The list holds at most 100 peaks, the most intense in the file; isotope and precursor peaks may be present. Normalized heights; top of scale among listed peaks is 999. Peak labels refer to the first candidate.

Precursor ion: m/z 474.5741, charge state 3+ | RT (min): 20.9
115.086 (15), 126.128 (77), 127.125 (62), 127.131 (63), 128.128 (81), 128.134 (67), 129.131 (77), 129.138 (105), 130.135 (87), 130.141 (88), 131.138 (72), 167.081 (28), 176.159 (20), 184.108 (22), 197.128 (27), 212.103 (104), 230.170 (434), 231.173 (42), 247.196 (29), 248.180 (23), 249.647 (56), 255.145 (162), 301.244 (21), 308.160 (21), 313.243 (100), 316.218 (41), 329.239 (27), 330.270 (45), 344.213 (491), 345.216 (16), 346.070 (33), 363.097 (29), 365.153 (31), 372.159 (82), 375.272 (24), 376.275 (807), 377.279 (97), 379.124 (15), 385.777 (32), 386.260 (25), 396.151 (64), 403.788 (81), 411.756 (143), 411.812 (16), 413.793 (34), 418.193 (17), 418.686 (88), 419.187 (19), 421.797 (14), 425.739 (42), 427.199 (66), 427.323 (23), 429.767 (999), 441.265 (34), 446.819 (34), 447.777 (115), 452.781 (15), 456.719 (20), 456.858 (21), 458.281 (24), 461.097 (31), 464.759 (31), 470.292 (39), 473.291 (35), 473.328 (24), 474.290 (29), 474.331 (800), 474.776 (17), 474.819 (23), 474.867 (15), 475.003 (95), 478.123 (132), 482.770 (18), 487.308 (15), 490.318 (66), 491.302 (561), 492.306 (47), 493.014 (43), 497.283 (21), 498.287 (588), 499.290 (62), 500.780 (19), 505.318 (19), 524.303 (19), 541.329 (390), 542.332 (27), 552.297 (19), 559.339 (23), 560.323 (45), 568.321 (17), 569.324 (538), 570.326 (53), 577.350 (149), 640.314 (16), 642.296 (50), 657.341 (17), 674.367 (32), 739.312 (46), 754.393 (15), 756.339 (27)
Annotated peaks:
376.275: y1
491.302: y2
642.296: y3
756.339: y4
427.199: y5^2
344.213: b1
441.265: b2
498.287: b3
569.324: b4
473.291: y2-18
739.312: y4-17
418.193: y5-18^2
418.686: y5-17^2
552.297: b4-17
316.218: a1
470.292: a3
541.329: a4
184.108: PN-28 internal
212.103: PN internal
363.097: PNC[Trioxidation] internal
478.123: PNC[Trioxidation]D internal
230.170: whole tag
126.128: tag reporter
127.125: tag reporter
127.131: tag reporter
128.128: tag reporter
128.134: tag reporter
129.131: tag reporter
129.138: tag reporter
130.135: tag reporter
130.141: tag reporter
131.138: tag reporter
231.173: whole tag isotope
345.216: b1 isotope
377.279: y1 isotope
419.187: y5-17^2 isotope
492.306: y2 isotope
499.290: b3 isotope
542.332: a4 isotope
570.326: b4 isotope
Best hit: [TMT6plex]-NPGAPNC[Trioxidation]DK[TMT6plex]
Posterior probability: 90%
Alternative assignments: none
Modifications: a TMT 6/10/11-plex tag on the N-terminus, trioxidation on C7 and a TMT 6/10/11-plex tag on K9
Mass error: -1.2 ppm
Matched intensity: 58%
Protein's organism: Mus musculus
Precursor neutral mass: 1420.700 Da
Stretches of unproven order: none

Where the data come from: Biological source: Mus musculus. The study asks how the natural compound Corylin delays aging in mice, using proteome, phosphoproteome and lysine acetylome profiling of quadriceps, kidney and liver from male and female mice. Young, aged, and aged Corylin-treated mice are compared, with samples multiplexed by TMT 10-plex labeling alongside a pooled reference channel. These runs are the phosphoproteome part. Sample details: strain: C57BL/6J; material: quadriceps muscle; extract: TiO2 phosphopeptide enrichment (acetyl-lysine flow-through); sex: female; mixed groups: young, aged, aged + Corylin, pooled reference. Digested with trypsin. The mass spectrometer was Orbitrap Fusion Lumos.